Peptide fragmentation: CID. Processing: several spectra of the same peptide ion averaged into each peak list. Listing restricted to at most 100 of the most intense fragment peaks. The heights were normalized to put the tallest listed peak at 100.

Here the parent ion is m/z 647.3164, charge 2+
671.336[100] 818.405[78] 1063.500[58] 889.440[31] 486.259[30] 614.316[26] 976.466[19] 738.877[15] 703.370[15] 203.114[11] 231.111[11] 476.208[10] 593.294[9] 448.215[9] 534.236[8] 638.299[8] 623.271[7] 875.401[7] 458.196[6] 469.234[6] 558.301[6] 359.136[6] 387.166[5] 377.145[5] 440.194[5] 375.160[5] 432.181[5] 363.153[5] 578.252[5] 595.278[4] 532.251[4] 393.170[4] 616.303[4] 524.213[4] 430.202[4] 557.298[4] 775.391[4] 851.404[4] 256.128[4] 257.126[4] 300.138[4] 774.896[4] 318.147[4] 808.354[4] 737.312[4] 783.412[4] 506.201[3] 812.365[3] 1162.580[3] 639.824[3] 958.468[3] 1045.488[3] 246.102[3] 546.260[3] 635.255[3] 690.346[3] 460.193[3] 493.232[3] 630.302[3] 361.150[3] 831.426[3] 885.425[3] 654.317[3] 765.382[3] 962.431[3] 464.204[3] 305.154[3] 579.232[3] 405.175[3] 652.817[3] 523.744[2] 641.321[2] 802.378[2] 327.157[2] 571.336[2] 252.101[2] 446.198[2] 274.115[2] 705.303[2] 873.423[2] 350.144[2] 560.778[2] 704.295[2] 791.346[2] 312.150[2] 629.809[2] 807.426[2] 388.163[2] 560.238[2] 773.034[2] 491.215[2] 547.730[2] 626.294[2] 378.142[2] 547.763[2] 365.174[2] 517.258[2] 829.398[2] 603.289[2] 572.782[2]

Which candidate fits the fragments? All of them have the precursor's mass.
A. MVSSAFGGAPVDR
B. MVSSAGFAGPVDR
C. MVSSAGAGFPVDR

The answer is A.

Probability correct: 0.99
Fragment matches: 486.259 y4, 557.298 y5, 614.316 y6, 671.336 y7, 818.405 y8, 889.440 y9, 976.466 y10, 1063.500 y11, 532.251 y11++, 1162.580 y12, 231.111 b2, 318.147 b3, 405.175 b4, 476.208 b5, 623.271 b6, 737.312 b8, 808.354 b9, 469.234 y4-NH3, 654.317 y7-NH3, 958.468 y10-H2O, 1045.488 y11-H2O, 523.744 y11-NH3++, 572.782 y12-H2O++, 300.138 b3-H2O, 387.166 b4-H2O, 458.196 b5-H2O, 203.114 a2, 448.215 a5, 595.278 a6, 638.299 precursor-H2O++, 246.102 internal SSA, 312.150 internal PVD, 393.170 internal SSAF, 388.163 b4-H2O iso1